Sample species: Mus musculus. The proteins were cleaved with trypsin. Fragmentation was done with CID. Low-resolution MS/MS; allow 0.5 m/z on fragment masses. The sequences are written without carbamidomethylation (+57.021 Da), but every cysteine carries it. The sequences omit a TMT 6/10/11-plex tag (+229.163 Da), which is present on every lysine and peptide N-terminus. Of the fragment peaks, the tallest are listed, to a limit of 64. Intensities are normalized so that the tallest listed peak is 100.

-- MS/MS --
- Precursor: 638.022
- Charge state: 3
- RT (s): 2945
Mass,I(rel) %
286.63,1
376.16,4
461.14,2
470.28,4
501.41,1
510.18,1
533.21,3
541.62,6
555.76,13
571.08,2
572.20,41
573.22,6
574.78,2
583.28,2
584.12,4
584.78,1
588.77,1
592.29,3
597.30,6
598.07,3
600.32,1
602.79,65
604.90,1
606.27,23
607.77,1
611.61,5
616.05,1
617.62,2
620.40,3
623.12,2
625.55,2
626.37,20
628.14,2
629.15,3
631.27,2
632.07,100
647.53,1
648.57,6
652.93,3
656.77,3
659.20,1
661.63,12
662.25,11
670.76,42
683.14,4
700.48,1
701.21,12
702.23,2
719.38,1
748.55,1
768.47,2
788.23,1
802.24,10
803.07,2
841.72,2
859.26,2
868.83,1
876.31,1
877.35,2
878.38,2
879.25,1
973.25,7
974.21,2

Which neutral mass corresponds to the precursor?
Mass (neutral) 1911.044 Da, computed as (m/z − 1.00728) × 3.

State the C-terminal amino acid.
K (lysine).

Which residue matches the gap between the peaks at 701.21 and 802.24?
It works out to 101.03, which fits threonine (T) (residue mass 101.05).

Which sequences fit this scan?
WVLCANHTEPVK (secure, 99%)

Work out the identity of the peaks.
376.16 [y(1)], 470.28 [y(6)²⁺], 555.76 [b(7)²⁺], 572.20 [y(3)], 573.22 [y(3) iso1], 606.27 [b(8)²⁺], 628.14 [b(3)], 632.07 [p-H2O³⁺], 661.63 [b(9)-H2O²⁺], 670.76 [b(9)²⁺], 683.14 [y(4)-H2O], 701.21 [y(4)], 702.23 [y(4) iso1], 802.24 [y(5)], 803.07 [y(5) iso1], 973.25 [b(6)], 974.21 [b(6) iso1]

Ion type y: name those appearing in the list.
y1, y3, y4, y5 and y6.

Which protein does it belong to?
Neuron navigator 3 (Nav3, Q80TN7), residues 2148 to 2159; the same sequence is also encoded elsewhere (other genes: 1).